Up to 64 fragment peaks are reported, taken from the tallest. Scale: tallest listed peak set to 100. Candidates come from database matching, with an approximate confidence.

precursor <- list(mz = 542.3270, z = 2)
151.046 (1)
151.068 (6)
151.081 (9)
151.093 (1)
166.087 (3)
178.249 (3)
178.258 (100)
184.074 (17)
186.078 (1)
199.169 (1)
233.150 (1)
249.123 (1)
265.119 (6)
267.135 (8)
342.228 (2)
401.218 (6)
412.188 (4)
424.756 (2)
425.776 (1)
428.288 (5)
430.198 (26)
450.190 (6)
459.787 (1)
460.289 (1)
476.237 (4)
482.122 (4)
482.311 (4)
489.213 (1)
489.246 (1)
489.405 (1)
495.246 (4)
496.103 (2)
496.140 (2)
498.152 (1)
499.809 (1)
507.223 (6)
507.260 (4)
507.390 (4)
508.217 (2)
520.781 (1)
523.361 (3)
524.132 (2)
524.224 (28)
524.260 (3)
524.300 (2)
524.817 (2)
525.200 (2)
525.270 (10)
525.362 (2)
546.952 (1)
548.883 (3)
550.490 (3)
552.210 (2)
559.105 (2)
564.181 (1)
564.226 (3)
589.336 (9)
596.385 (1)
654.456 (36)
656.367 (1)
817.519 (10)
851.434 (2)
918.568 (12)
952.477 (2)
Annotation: 166.087 y1, 249.123 y2-H2O, 267.135 y2, 412.188 y3-H2O, 428.288 b4, 430.198 y3, 459.787 b8^2, 460.289 b8^2 13C, 523.361 b5-H2O, 525.270 y4-H2O, 654.456 b6, 656.367 y5, 817.519 b7, 918.568 b8
Proposed peptide: KSVLLIYTF
Probability: 99%
Elemental formula: C54H86N10O13 | Calculated mass: 1082.6376 Da | Precursor error: +1.7 ppm | Bonds covered: 4 of 8 | Source protein: Tetraspanin-6 (TSPAN6, O43657) | Location: 18-26 | Taxon: Homo sapiens | Measured neutral mass: 1082.639 Da

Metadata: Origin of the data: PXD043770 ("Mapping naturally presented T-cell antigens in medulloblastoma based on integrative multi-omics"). The sample was taken from Homo sapiens. Conditions of this sample: material: brain tumor tissue; clinical group: medulloblastoma; extract: HLA class I immunoprecipitation (W6/32). The peptides went into the measurement without being digested by a protease. Fragmentation: CID; instrument: Orbitrap Fusion Lumos.